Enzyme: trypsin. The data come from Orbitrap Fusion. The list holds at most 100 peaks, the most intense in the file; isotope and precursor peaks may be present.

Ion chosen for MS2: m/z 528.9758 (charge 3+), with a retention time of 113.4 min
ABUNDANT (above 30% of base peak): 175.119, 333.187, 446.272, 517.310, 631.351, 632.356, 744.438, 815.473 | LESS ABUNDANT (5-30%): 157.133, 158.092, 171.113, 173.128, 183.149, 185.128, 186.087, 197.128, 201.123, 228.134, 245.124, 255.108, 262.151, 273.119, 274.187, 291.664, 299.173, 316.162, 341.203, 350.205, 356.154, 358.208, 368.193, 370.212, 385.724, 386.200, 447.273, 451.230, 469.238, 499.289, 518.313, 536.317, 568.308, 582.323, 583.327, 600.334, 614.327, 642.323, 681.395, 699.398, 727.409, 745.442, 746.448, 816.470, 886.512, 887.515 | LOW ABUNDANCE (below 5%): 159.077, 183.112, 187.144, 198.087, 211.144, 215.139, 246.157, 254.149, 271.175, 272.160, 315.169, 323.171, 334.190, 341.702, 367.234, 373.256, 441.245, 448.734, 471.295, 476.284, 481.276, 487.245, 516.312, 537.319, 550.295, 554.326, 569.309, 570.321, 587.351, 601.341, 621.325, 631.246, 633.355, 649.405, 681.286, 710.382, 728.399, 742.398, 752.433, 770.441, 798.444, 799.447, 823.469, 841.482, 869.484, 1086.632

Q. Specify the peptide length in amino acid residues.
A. 17 amino acid residues.

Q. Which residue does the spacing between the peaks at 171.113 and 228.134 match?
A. Observed difference: 57.021. Matching residue: glycine (G). Residue mass: 57.021.

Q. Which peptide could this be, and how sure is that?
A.
1. LGGSAITVAAINAIASR [very strong, 99%]

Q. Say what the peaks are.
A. int(AI-CO) (157.133); y_1-NH3 (158.092); int(SA) (159.077); b_2 (171.113); int(TV-CO) (173.128); y_1 (175.119); int(TV-H2O) (183.112); int(AI) (185.128); int(NA) (186.087); int(IT-CO) (187.144); int(IT-H2O) (197.128); int(TV) (201.123); int(IT) (215.139); b_3 (228.134); y_2-NH3 (245.124); int(SAI-H2O) (254.149); y_2 (262.151); int(SAI) (272.160); int(GGSA) (273.119); int(AIN) (299.173); b_4 (315.169); y_3-NH3 (316.162); y_3 (333.187); y_3 iso1 (334.190); a_5 (358.208); b_5-H2O (368.193); b_5 (386.200); y_4 (446.272); y_4 iso1 (447.273); a_6 (471.295); b_6-H2O (481.276); b_6 (499.289); y_5 (517.310); y_5 iso1 (518.313); b_7-H2O (582.323); b_7-H2O iso1 (583.327); b_7 (600.334); b_7 iso1 (601.341); y_6-NH3 (614.327); y_6 (631.351); y_6 iso1 (632.356); y_6 iso2 (633.355); b_8-H2O (681.395); b_8 (699.398); y_7-NH3 (727.409); y_7 (744.438); y_7 iso1 (745.442); b_9-H2O (752.433); b_9 (770.441); y_8-NH3 (798.444); y_8-NH3 iso1 (799.447); y_8 (815.473); y_8 iso1 (816.470); b_10-H2O (823.469); b_10 (841.482); y_9-NH3 (869.484); y_9 (886.512); y_9 iso1 (887.515); y_11 (1086.632)

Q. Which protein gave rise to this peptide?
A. Precorrin-8X methylmutase (cobH, Q5LPI3, Ruegeria pomeroyi), residues 191 to 207.

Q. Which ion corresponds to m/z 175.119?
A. m/z 175.119 corresponds to y_1, i.e. the last residue (R), charge 1+.

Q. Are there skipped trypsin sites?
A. Zero missed sites.